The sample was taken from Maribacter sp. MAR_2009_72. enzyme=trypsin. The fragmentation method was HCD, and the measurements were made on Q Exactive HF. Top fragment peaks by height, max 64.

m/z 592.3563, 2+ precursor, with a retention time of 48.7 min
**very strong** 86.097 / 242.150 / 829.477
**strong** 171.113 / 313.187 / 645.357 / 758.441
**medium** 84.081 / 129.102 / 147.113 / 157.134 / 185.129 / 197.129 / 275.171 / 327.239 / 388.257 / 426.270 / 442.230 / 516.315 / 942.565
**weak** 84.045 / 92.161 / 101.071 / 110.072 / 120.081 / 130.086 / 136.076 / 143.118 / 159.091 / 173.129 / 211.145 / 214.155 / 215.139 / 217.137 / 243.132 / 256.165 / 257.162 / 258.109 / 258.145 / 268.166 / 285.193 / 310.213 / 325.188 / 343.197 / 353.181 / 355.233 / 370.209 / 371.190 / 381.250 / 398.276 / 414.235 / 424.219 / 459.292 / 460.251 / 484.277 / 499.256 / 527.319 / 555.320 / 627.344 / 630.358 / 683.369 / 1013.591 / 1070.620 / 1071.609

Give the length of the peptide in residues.
Residues: 12.

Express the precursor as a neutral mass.
1182.698 Da = 2 × (m/z − 1.00728).

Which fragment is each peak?
147.113: y1
275.171: y2
388.257: y3
459.292: y4
516.315: y5
645.357: y6
758.441: y7
829.477: y8
942.565: y9
1013.591: y10
1070.620: y11
171.113: b2
242.150: b3
355.233: b4
426.270: b5
129.102: y1-18
130.086: y1-17
257.162: y2-18
258.145: y2-17
627.344: y6-18
143.118: a2
214.155: a3
327.239: a4
398.276: a5
157.134: AL-28 internal
185.129: AL internal
215.139: IE-28 internal
243.132: IE internal
256.165: ALA internal
258.109: EGA internal
313.187: ALQ internal
370.209: GALQ internal
371.190: AIEG internal
84.045: E-18 immonium
84.081: K-17 immonium
86.097: L/I immonium
101.071: Q immonium

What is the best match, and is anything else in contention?
LGALAIEGALQK, very strong, 99%

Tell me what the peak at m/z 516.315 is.
The peak at m/z 516.315 is y5: the last 5 residues (GALQK), charge 1+.

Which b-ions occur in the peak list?
b2, b3, b4 and b5.

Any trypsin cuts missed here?
Missed sites: 0.